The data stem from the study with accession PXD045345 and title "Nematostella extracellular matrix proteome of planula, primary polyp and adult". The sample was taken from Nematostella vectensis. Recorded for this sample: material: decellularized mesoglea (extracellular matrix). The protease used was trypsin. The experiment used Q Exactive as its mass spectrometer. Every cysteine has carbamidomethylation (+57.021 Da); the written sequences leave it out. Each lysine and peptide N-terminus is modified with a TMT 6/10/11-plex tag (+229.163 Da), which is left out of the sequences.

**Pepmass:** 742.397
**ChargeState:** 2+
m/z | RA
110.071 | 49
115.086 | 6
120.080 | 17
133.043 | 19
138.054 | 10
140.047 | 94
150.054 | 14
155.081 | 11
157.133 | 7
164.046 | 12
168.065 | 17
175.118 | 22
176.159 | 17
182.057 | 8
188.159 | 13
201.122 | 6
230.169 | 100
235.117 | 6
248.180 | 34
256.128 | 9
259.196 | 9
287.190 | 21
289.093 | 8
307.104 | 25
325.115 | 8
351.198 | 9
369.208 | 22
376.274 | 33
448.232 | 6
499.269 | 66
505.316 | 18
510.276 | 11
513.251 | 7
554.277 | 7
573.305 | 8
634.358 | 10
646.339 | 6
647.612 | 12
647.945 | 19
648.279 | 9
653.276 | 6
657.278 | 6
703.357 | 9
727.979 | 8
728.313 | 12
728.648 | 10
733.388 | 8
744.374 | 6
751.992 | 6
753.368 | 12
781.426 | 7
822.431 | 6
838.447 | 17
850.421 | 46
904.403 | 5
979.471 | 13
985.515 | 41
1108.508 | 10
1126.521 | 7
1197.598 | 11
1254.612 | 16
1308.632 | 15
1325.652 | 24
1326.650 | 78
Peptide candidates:
- GPDFGFEEK (prob. 0.99)
Modified residues: only the fixed ones | Monoisotopic mass: 1482.7760 Da | Backbone bonds with an ion: 7 of 8 | Source protein: PX domain-containing protein kinase-like protein (NEMVEDRAFT_v1g228135, A7RJF7) | Protein positions: 182-190 | Species: Nematostella vectensis
Assigned peaks: [(230.169, "cleaved tag"), (499.269, "b3"), (850.421, "b6"), (985.515, "y6"), (376.274, "y1"), (287.190, "b1"), (505.316, "y2"), (120.080, "imm(F)"), (838.447, "y5"), (979.471, "b7"), (1197.598, "y8"), (634.358, "y3"), (1108.508, "b8"), (703.357, "b5"), (259.196, "a1"), (733.388, "prec-H2O++"), (781.426, "y4"), (646.339, "b4"), (822.431, "a6")]